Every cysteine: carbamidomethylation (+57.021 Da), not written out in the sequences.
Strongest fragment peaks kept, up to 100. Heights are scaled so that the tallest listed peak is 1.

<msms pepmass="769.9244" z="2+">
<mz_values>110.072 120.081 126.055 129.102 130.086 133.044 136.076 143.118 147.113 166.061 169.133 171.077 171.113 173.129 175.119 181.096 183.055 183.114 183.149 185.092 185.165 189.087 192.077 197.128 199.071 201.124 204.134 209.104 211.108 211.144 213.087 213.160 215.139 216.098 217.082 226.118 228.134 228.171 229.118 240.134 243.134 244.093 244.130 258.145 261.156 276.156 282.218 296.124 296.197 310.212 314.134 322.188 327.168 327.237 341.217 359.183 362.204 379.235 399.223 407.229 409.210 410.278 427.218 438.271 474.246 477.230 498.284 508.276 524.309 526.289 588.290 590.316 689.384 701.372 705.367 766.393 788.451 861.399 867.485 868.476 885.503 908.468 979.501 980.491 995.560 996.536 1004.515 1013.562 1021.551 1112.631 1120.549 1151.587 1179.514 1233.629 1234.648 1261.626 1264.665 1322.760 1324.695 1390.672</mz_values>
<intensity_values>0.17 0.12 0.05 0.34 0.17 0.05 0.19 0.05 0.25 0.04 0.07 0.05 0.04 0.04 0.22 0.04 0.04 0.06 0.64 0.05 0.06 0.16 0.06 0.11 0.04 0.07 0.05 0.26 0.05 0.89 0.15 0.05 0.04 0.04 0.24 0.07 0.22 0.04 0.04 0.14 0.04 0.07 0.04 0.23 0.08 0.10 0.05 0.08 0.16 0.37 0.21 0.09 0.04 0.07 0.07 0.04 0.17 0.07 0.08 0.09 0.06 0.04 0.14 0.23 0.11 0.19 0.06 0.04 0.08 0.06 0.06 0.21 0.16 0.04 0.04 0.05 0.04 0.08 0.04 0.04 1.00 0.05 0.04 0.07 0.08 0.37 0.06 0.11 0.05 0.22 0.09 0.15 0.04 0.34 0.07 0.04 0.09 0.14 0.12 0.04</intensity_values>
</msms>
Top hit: SEPLVQPVVLDTNK (confidence 0.99)
Modifications: none
Precursor error: -0.6 ppm
Bond coverage: 12 of 13
Neutral mass: 1537.834 Da
Residues the ladder does not order: S1-E2
Ions assigned:
885.503 y8
996.536 y9-NH3
310.212 int PLV
129.102 y1-H2O
147.113 y1
217.082 b2
438.271 int PLVQ
1112.631 y10
590.316 y5
314.134 b3
477.230 y4
362.204 y3
130.086 y1-NH3
296.197 int PVV
189.087 a2
689.384 y6
1322.760 y12
427.218 b4
1013.562 y9
995.560 y9-H2O
261.156 y2
399.223 a4
524.309 int PVVLD
296.124 b3-H2O
341.217 int LVQ
526.289 b5
498.284 y9-H2O^2
409.210 b4-H2O
508.276 b5-H2O
788.451 y7
199.071 b2-H2O
244.130 y2-NH3
868.476 y8-NH3

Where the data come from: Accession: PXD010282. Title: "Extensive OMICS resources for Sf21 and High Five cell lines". The study covers Spodoptera frugiperda and Trichoplusia ni. The digesting enzyme was trypsin. The software merged each recognised isotope cluster into one peak at charge 1.